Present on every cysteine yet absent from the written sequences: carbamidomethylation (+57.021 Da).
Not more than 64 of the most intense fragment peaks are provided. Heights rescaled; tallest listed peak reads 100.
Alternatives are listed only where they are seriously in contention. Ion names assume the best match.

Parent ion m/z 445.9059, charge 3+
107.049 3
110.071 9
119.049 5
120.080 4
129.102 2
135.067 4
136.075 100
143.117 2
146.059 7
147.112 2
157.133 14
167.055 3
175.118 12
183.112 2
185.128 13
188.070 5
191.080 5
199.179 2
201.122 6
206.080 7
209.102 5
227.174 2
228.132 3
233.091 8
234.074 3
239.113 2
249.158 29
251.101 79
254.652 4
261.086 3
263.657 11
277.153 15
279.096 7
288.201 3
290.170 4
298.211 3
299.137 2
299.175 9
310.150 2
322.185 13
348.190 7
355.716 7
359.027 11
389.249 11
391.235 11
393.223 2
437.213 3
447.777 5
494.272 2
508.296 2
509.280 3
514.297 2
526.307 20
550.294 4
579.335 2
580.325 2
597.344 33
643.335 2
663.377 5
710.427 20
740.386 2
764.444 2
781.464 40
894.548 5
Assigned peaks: imm. H = 110.071, imm. Y = 136.075, internal LA-28 = 157.133, y1 = 175.118, internal LA = 185.128, internal AH = 209.102, internal HT = 239.113, internal YL-28 = 249.158, a2 = 251.101, y4-18(2+) = 254.652, b2-18 = 261.086, y4(2+) = 263.657, internal YL = 277.153, b2 = 279.096, y2 = 288.201, y5-18(2+) = 290.170, internal LAL = 298.211, y5(2+) = 299.175, internal AHT = 310.150, internal LAH = 322.185, internal YLA = 348.190, y6(2+) = 355.716, y3 = 389.249, y7(2+) = 391.235, internal ALAH = 393.223, y8(2+) = 447.777, y4-18 = 508.296, y4-17 = 509.280, y4 = 526.307, y5-18 = 579.335, y5 = 597.344, y6 = 710.427, y7-17 = 764.444, y7 = 781.464, y8 = 894.548
Ranked matches:
  DYYLALAHTIR, probability 99%
Formula: C62H94N16O17; Monoisotopic mass: 1334.6983 Da; Precursor mass error: -1.8 ppm; Intensity explained: 82%; Bond coverage: 9 of 10; Protein match: Alpha-1,4 glucan phosphorylase (MEDL_3812, A0A8S3PZL0); Taxon: Mytilus edulis; Observed mass: 1334.696 Da

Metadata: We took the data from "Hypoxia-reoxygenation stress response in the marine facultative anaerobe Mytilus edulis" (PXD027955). The sample was obtained from Mytilus edulis. Sample details: material: digestive gland mitochondria; extract: phosphoprotein enrichment; treatment: hypoxia-reoxygenation (10 min anoxia, 15 min reoxygenation). Proteins were subjected to digestion with trypsin. Which instrument? Q Exactive.